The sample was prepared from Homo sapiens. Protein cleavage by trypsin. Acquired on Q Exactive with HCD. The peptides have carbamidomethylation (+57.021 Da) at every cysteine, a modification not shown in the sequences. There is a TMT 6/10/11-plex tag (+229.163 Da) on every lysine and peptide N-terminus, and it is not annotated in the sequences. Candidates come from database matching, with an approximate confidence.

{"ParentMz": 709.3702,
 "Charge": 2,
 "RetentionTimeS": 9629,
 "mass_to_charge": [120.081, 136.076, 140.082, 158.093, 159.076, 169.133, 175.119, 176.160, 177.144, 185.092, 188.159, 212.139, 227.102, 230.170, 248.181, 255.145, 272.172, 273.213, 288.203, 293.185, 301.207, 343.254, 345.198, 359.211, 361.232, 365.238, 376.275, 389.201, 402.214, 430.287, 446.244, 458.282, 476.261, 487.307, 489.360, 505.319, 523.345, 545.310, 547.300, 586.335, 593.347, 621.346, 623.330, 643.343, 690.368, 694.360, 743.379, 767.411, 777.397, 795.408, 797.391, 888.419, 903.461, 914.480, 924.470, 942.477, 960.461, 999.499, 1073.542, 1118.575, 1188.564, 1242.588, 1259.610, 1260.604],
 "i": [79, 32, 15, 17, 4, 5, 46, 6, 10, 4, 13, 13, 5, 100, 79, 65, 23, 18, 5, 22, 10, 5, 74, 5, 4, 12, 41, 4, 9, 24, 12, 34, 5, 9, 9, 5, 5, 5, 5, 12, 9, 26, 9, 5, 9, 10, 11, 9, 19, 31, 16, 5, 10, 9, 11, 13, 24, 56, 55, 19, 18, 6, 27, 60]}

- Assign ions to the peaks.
  m/z 175.119: y1
m/z 272.172: y2
m/z 476.261: y4
m/z 623.330: y5
m/z 797.391: y7
m/z 960.461: y8
m/z 1073.542: y9
m/z 345.198: b1
m/z 458.282: b2
m/z 621.346: b3
m/z 795.408: b5
m/z 942.477: b6
m/z 999.499: b7
m/z 158.093: y1-NH3
m/z 255.145: y2-NH3
m/z 402.214: y3-NH3
m/z 690.368: b4-H2O
m/z 777.397: b5-H2O
m/z 924.470: b6-H2O
m/z 430.287: a2
m/z 593.347: a3
m/z 767.411: a5
m/z 914.480: a6
m/z 120.081: immonium F
m/z 136.076: immonium Y
m/z 230.170: tag ion

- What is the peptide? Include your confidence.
  DIYSSFGFPR
Reliability: near certain